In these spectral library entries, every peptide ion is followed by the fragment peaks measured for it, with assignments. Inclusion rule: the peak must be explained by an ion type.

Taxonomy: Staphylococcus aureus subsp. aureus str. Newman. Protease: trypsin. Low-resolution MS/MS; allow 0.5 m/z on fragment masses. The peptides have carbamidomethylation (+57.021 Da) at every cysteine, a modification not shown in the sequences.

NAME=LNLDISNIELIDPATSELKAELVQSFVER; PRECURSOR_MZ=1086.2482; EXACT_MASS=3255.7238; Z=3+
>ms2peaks
moz 637.4, i 5, ion y5
moz 765.5, i 6, ion y6
moz 818.2, i 8, ion y14++
moz 864.5, i 9, ion y7
moz 952.9, i 12, ion y17++
moz 1009.8, i 90, ion y18++
moz 1066.4, i 43, ion y19++
moz 1123.0, i 29, ion y20++
moz 1187.5, i 89, ion y21++
moz 1244.3, i 17, ion y22++
moz 1246.8, i 8, ion b23++
moz 1301.2, i 25, ion y23++
moz 1311.0, i 8, ion b24++
moz 1344.7, i 100, ion y24++
moz 1401.6, i 11, ion y25++
moz 1427.6, i 6, ion b26++
END
Confidence: highly likely

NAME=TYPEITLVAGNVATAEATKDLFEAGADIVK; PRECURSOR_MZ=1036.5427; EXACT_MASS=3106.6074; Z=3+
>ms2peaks
moz 653.3, i 3, ion y12++
moz 890.3, i 2, ion y17++
moz 925.8, i 4, ion y18++
moz 949.0, i 100, ion y28+++
moz 970.6, i 7, ion b9-H2O
moz 971.6, i 3, ion b9-H2O iso1
moz 1061.0, i 30, ion y21++
moz 1096.4, i 32, ion y22++
moz 1146.0, i 29, ion y23++
moz 1202.6, i 12, ion y24++
moz 1253.0, i 18, ion y25++
moz 1253.7, i 13, ion b24++
moz 1422.8, i 13, ion y28++ or b28-H2O++
END
Confidence: almost certain

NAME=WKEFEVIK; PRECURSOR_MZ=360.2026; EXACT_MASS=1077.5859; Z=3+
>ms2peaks
moz 120.1, i 5, ion imm. F
moz 129.1, i 9, ion y1-H2O
moz 130.0, i 12, ion y1-NH3
moz 147.0, i 16, ion y1
moz 158.1, i 11, ion b2++
moz 180.1, i 8, ion y3++
moz 260.2, i 20, ion y2
moz 309.7, i 17, ion y5-NH3++ or y5-H2O++
moz 444.2, i 17, ion b3
moz 446.8, i 100, ion y7++
moz 488.4, i 19, ion y4
moz 720.4, i 4, ion b5
moz 764.5, i 4, ion y6
END
Confidence: almost certain